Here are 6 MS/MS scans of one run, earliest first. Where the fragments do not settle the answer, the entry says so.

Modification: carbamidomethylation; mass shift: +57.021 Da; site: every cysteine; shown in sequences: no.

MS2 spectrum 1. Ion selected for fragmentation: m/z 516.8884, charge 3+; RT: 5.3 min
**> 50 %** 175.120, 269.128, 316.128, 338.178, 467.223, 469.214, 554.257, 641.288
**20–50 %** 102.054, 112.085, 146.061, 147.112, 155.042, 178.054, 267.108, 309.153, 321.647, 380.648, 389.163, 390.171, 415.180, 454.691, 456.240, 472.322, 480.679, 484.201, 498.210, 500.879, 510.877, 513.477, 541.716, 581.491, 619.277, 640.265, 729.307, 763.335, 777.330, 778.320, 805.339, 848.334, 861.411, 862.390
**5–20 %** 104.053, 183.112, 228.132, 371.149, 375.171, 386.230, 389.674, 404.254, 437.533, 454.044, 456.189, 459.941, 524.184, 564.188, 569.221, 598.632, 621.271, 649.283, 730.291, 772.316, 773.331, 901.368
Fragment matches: E immonium 102.054; M immonium 104.053; y1 175.120; b6-NH3++ 316.128; y2 338.178; b7-NH3++ 380.648; b7++ 389.163; b4-H2O 415.180; b8++ 454.691; y3 467.223; b9++ 498.210; p-H2O+++ 510.877; b10++ 541.716; y4 554.257; y5 641.288; y12-H2O++ 730.291; y6 772.316; b7 777.330; y7 901.368
ID: AHHSSQEMSSEYR, high, 99%
Calculated monoisotopic mass: 1547.6423 Da
Precursor mass error: +0.7 ppm
Bonds covered: 7 of 12
From protein: Ethanolamine-phosphate cytidylyltransferase (PCYT2, Q99447)
Protein's organism: Homo sapiens

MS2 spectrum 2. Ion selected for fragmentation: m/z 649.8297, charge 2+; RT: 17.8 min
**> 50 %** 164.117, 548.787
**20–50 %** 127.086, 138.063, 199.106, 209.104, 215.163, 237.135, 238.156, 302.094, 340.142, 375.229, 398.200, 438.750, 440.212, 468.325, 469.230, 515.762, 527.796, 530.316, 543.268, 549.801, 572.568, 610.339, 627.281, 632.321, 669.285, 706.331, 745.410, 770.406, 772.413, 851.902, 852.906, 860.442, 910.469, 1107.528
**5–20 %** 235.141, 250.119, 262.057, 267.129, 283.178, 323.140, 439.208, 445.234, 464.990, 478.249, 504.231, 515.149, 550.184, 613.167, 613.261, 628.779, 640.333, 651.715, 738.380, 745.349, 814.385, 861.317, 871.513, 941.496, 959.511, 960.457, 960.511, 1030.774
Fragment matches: b3 340.142; y3 375.229; b4 439.208; b10-H2O++ 504.231; y10++ 548.787; y7 745.410; y8 860.442; y9-H2O 941.496; y9 959.511; y9 13C 960.511
ID: MAHVDGELATVR, fairly high, 90%
Calculated monoisotopic mass: 1297.6449 Da
Precursor mass error: -0.0 ppm
Bonds covered: 5 of 11
From protein: 2-Hydroxyacid oxidase 1 (HAO1, Q9UJM8)
Protein's organism: Homo sapiens

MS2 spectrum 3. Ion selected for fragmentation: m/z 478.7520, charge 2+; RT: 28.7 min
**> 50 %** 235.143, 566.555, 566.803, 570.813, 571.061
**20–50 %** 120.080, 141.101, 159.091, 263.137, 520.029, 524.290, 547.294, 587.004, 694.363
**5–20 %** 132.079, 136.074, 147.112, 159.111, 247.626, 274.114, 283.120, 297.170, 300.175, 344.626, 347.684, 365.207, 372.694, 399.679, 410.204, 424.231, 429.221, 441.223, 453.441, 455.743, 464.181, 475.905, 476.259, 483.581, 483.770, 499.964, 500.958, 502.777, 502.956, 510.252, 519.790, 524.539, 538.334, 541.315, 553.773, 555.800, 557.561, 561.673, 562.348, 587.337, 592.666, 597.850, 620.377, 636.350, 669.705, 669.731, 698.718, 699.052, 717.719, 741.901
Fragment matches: F immonium 120.080; Y immonium 136.074; a2 235.143; b2 263.137; y6++ 347.684; b3 410.204; y7++ 429.221; y4 476.259; y5 547.294; y6 694.363
ID: VYFAGFPR, high, 98%
Calculated monoisotopic mass: 955.4916 Da
Precursor mass error: -2.2 ppm
Bonds covered: 4 of 7
From protein: Vitamin K-dependent protein S (PROS1, P07225)
Protein's organism: Homo sapiens

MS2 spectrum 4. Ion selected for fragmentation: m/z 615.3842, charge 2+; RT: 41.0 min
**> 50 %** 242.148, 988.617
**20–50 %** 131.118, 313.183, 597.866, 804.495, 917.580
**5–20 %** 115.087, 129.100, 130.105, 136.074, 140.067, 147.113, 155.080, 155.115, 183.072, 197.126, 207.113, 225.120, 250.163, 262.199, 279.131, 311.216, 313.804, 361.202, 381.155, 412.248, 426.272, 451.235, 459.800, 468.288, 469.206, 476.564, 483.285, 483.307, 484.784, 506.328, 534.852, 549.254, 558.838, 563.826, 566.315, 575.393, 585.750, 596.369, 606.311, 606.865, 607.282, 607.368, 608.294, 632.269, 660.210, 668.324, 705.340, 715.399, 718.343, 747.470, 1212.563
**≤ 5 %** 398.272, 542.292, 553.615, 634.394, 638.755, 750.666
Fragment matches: y1-H2O 129.100; y1 147.113; b2-NH3 225.120; b2 242.148; b3 313.183; a4 398.272; b4 426.272; b5 483.285; y4 506.328; y10++ 558.838; b6 596.369; p-NH3++ 606.865; y5 634.394; y6 747.470; y7 804.495; y8 917.580; y9 988.617
ID: LQALGLQLFVK, high, 99%
Calculated monoisotopic mass: 1228.7543 Da
Precursor mass error: -0.4 ppm
Bonds covered: 8 of 10
From protein: Alanine--glyoxylate aminotransferase (AGXT, P21549)
Protein's organism: Homo sapiens

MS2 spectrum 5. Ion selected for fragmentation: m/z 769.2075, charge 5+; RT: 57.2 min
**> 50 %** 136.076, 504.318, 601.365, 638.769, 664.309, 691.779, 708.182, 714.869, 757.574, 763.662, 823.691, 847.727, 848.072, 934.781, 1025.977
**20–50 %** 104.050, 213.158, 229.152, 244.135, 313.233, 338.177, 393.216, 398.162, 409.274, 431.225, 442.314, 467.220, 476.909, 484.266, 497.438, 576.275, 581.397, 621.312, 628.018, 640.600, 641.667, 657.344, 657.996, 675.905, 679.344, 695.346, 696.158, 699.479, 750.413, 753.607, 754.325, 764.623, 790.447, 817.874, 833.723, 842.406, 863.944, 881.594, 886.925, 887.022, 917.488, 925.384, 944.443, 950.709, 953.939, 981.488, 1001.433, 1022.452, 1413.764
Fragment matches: Y immonium 136.076; b2 213.158; y3 393.216; y12+++ 476.909; b14++ 657.344; y12++ 714.869; y17++ 981.488
ID: VLVTGGAGYIGSHTVLELLEAGYLPVVIDNFHNAFR, low, 60%

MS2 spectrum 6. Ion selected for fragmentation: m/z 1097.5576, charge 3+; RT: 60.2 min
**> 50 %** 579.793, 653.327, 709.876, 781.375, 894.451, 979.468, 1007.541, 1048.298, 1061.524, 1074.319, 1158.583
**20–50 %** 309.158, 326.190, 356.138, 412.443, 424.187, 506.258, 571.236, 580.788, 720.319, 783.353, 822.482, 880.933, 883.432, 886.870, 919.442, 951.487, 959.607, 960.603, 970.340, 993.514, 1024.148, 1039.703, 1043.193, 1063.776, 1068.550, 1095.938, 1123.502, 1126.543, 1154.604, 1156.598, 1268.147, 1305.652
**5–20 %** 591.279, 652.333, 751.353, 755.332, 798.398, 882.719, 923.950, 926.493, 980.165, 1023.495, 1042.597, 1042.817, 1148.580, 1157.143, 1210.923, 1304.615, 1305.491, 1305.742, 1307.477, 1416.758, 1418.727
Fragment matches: y10++ 579.793; y11++ 653.327; y12++ 709.876; b8 979.468; y9 1061.524; y20++ 1156.598; y10 1158.583; b11 1304.615; y11 1305.652; y12 1418.727
ID: LFAEEEFLPLDPTQELIFPPELMIMAEK, low, 60%

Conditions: Biological source: Homo sapiens. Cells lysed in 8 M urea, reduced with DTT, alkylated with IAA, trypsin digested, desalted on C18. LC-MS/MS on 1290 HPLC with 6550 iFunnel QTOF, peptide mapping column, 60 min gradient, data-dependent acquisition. The sample: strain: HepaRG; material: differentiated HepaRG cells; genotype: vector control. The protease here was trypsin. The instrument was 6550 iFunnel Q-TOF LC/MS.